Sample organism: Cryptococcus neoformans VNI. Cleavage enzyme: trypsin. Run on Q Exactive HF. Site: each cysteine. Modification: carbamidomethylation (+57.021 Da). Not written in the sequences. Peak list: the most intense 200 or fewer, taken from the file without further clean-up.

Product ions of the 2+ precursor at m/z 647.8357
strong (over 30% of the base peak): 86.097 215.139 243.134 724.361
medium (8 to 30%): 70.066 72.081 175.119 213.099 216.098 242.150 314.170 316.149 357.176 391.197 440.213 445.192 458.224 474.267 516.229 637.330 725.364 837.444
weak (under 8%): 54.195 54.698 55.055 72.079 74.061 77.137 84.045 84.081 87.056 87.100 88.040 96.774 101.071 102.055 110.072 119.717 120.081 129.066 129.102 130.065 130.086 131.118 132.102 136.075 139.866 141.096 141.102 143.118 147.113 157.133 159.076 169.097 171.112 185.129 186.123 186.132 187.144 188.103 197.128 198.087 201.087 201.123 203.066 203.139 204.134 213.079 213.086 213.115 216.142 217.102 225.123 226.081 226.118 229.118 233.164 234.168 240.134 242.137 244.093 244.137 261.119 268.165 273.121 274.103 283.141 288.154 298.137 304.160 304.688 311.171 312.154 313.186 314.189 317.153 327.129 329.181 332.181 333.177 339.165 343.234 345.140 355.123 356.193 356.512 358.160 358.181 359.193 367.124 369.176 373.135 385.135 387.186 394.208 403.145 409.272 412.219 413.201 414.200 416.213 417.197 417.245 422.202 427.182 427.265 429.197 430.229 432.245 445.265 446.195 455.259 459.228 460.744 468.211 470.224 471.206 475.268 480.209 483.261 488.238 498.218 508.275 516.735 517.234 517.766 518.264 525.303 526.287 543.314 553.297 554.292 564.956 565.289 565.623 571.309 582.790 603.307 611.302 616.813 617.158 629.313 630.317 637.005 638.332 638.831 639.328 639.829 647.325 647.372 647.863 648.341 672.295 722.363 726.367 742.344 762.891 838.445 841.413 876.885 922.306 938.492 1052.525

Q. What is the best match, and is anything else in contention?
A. {"LENTLSYGLER": "99%"}

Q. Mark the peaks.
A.
175.119	y1
304.160	y2
417.245	y3
474.267	y4
637.330	y5
724.361	y6
837.444	y7
938.492	y8
243.134	b2
357.176	b3
458.224	b4
571.309	b5
460.744	y8-H2O²⁺
517.766	y9-H2O²⁺
518.264	y9-NH3²⁺
225.123	b2-H2O
339.165	b3-H2O
440.213	b4-H2O
553.297	b5-H2O
215.139	a2
329.181	a3
430.229	a4
543.314	a5
143.118	int(GL-CO)
171.112	int(GL)
188.103	int(NT-CO)
198.087	int(NT-H2O)
201.123	int(LS)
216.098	int(NT)
226.081	int(EN-H2O)
244.093	int(EN)
327.129	int(ENT-H2O)
345.140	int(ENT)
416.213	int(NTLS)
74.061	imm(T)
84.045	imm(E-H2O)
86.097	imm(L/I)
87.056	imm(N)
102.055	imm(E)
136.075	imm(Y)
87.100	imm(L/I) isotope
216.142	a2 isotope
217.102	int(NT) isotope
244.137	b2 isotope
358.181	b3 isotope
459.228	b4 isotope
475.268	y4 isotope
638.332	y5 isotope
725.364	y6 isotope
726.367	y6 2nd isotope
838.445	y7 isotope

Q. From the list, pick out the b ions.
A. b2, b3, b4 and b5.

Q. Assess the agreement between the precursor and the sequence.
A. Theoretical m/z = 647.8355, thus error = +0.3 ppm.

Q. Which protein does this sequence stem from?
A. Coatomer subunit beta' (CNAG_04074, J9VLV1), residues 263 to 273.

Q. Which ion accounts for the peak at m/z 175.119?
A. Peak m/z 175.119 -> y1: the last residue (R), charge 1+.